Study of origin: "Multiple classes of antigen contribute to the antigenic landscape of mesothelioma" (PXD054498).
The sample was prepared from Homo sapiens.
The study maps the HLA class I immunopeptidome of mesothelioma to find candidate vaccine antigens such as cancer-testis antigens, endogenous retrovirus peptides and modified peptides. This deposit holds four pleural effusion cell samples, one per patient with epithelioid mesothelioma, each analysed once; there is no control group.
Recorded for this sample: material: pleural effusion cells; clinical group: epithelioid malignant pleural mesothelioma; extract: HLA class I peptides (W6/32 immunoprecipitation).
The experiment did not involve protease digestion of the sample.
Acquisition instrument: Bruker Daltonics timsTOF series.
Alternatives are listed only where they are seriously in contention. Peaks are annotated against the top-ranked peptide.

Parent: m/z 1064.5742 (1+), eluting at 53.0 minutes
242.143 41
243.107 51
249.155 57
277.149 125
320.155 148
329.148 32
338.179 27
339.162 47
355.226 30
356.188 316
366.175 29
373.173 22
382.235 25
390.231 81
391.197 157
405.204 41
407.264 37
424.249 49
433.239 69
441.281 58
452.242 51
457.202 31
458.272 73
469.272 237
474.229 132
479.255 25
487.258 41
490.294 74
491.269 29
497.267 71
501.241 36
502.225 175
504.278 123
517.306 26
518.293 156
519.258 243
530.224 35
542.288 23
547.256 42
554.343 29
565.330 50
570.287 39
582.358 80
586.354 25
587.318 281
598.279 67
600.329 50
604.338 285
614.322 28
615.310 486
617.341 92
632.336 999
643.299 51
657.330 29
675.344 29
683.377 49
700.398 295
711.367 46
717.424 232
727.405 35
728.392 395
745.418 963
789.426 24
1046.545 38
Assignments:
ion	m/z
y(3)	320.155
y(4)	433.239
y(6)	675.344
b(2)	277.149
b(3)	390.231
b(4)	518.293
b(5)	632.336
b(6)	745.418
b(5)-H2O	614.322
b(5)-NH3	615.310
b(6)-H2O	727.405
b(6)-NH3	728.392
a(2)	249.155
a(4)	490.294
a(5)	604.338
a(6)	717.424
parent-H2O	1046.545
int(IQ)	242.143
int(QN)	243.107
int(IIQ)	355.226
int(IQN)	356.188
int(IIQN)	469.272
Top candidate: YIIQNIPGF (confidence 99%)
Modifications: none
Theoretical neutral mass: 1063.5702 Da
Mass error: -3.1 ppm
Share of listed intensity explained: 63%
Bond coverage: 5 of 8
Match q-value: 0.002
Protein match: Testis-specific Y-encoded-like protein 1 (TSPYL1, Q9H0U9)
Protein positions: 270-278
Species: Homo sapiens